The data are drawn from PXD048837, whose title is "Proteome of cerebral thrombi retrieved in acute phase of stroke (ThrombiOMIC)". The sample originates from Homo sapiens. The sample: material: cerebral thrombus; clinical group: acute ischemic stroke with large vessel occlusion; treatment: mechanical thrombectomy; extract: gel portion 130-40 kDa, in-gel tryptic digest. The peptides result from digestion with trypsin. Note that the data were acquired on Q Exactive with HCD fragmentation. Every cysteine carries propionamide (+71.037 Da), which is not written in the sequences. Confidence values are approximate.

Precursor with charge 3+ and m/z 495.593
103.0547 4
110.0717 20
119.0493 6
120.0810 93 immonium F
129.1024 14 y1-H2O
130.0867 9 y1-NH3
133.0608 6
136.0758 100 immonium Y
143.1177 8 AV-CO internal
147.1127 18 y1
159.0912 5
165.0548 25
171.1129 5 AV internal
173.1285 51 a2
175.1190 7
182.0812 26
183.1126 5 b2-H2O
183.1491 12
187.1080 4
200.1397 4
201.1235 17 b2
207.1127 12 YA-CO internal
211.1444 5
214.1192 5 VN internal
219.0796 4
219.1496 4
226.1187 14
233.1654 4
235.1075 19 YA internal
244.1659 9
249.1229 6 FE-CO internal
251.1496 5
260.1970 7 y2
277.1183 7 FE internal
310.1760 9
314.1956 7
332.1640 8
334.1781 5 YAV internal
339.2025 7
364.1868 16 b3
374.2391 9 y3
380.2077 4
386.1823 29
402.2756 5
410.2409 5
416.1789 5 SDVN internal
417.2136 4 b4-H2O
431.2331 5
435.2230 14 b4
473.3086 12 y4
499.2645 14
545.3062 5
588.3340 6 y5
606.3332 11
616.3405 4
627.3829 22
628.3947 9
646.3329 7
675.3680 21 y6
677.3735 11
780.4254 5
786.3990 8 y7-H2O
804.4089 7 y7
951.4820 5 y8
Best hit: SIYAVFESDVNLK
Confidence in the match: near certain
Monoisotopic mass: 1483.7559 Da | Share of listed intensity explained: 59% | From protein: Platelet glycoprotein 4 (CD36, P16671) | Residues: 274-286 | Organism: Homo sapiens | Observed mass: 1483.757 Da | Order taken from the database: S1-I2